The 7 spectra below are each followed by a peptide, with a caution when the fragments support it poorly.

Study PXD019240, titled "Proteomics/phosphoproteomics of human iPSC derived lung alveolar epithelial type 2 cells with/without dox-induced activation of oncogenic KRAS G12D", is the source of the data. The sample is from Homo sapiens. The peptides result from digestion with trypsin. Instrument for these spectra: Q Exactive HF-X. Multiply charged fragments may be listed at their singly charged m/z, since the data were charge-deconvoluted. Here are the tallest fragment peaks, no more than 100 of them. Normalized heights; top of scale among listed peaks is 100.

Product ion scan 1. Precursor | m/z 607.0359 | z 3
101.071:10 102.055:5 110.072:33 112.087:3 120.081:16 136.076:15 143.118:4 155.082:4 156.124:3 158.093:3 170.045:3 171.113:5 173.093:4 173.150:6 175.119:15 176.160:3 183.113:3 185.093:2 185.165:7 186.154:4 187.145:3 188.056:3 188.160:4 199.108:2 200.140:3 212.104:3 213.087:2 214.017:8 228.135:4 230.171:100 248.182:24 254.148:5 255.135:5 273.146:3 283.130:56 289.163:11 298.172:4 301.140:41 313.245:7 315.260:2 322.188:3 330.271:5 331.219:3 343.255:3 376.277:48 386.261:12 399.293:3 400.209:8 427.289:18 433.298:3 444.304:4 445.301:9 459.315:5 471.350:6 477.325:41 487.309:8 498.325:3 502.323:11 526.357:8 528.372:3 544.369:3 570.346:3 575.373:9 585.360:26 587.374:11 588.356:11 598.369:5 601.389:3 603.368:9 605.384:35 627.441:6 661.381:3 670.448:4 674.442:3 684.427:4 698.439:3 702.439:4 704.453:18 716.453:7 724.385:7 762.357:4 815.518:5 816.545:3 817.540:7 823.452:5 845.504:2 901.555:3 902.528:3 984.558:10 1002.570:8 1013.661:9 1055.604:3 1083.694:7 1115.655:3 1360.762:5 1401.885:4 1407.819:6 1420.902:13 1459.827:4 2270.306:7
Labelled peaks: -
Suggested sequence: unidentified
Measured neutral mass: 1818.086 Da

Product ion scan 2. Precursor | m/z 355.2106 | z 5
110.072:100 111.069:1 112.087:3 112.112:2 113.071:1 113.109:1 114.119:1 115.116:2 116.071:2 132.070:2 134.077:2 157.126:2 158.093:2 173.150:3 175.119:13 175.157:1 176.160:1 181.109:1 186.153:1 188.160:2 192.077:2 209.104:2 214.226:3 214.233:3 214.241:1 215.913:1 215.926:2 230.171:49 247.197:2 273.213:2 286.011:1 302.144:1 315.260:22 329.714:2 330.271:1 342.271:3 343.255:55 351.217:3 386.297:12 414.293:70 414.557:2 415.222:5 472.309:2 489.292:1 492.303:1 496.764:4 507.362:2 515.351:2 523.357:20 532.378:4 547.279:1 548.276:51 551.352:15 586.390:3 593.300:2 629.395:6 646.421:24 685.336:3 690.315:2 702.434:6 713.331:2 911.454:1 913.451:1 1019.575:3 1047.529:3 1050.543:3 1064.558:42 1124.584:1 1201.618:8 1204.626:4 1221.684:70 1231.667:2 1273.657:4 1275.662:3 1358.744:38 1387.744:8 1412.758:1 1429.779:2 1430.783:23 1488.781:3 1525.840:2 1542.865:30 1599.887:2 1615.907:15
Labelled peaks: -
Suggested sequence: none found
Measured neutral mass: 1771.017 Da

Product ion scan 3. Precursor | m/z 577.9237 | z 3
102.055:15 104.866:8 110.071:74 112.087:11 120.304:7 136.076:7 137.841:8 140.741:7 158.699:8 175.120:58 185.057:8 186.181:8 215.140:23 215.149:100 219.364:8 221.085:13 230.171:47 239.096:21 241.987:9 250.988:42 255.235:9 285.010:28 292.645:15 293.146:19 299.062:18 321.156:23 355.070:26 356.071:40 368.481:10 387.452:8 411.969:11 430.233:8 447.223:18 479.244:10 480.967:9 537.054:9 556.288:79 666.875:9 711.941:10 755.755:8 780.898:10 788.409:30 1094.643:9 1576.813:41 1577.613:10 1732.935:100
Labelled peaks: 175.120 = y1 +R, 447.223 = b2 +(+229.16)-C(+57.02)G, 292.645 = b3(2+) +H, 321.156 = b4(2+) +G, 556.288 = a3, 102.055 = Imm-E, 110.071 = Imm-H, 112.087 = Imm-R-NH3, 230.171 = tag ion
Suggested sequence: (+229.16)-C(+57.02)GHGENSDDLNER (very low)
Measured neutral mass: 1730.749 Da

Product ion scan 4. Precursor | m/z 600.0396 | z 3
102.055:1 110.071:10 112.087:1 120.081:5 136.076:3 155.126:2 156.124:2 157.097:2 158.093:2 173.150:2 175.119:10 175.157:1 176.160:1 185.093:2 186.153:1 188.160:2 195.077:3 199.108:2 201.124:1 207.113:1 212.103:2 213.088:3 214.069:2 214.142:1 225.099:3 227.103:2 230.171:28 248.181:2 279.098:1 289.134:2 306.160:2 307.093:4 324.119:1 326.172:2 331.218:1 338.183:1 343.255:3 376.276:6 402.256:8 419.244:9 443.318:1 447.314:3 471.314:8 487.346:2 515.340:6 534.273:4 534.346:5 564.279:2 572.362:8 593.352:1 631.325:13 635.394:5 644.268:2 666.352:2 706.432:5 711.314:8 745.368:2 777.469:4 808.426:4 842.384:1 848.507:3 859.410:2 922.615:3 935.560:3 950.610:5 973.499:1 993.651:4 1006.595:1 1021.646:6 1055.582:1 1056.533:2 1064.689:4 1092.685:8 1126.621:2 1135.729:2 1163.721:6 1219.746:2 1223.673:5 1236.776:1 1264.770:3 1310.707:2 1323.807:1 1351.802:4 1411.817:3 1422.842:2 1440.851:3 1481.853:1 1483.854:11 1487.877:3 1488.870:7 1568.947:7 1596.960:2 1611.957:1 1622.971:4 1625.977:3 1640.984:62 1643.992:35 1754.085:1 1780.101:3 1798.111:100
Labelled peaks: -
Suggested sequence: no confident match
Measured neutral mass: 1797.097 Da

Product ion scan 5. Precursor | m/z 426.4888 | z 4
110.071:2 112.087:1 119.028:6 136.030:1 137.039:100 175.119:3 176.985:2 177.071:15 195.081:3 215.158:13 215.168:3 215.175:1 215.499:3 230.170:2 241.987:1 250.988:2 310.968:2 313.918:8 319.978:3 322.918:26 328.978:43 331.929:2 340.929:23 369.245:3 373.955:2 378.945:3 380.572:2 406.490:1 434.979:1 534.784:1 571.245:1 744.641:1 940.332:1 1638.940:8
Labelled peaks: -
Suggested sequence: no reliable match
Measured neutral mass: 1701.926 Da

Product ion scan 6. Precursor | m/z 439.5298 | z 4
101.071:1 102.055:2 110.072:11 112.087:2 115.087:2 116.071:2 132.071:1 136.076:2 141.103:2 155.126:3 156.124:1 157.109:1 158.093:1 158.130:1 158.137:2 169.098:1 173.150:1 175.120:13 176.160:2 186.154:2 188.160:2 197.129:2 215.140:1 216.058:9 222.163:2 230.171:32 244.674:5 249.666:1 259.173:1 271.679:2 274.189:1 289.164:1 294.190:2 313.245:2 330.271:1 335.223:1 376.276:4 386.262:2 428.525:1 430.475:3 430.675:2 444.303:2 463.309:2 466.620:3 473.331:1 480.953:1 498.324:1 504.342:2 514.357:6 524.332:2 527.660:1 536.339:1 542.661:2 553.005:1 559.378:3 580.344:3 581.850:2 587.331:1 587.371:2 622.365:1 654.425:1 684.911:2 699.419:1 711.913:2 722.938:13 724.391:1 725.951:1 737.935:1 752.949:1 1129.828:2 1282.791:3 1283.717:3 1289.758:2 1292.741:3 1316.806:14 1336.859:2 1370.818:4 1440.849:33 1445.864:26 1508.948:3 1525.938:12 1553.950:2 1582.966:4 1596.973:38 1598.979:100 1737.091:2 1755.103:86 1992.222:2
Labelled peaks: 376.276 = y1 +K(+229.16), 463.309 = y2 +S, 724.391 = y4 +TC(+57.02), 1755.103 = parent, 230.171 = tag ion
Suggested sequence: (+229.16)-SK(+229.16)K(+229.16)TC(+57.02)SK(+229.16) (low)
Measured neutral mass: 1754.090 Da

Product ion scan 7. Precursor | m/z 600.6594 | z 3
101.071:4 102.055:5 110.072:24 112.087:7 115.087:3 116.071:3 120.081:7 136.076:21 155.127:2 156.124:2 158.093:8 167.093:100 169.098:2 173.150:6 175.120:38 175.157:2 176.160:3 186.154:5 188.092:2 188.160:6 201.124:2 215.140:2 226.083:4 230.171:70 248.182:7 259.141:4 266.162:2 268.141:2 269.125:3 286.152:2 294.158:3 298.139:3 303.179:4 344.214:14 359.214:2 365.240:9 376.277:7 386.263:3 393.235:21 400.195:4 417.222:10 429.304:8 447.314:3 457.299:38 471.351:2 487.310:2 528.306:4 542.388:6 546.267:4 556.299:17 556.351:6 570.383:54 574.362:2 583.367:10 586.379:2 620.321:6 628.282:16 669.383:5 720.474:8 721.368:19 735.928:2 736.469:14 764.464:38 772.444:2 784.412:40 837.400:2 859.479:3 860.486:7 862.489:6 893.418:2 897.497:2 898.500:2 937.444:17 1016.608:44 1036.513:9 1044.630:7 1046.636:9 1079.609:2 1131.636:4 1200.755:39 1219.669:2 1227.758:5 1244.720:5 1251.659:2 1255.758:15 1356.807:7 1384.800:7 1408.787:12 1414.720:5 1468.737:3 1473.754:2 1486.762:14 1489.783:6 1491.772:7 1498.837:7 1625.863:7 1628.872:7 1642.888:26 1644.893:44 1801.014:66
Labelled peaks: -
Suggested sequence: none found
Measured neutral mass: 1798.956 Da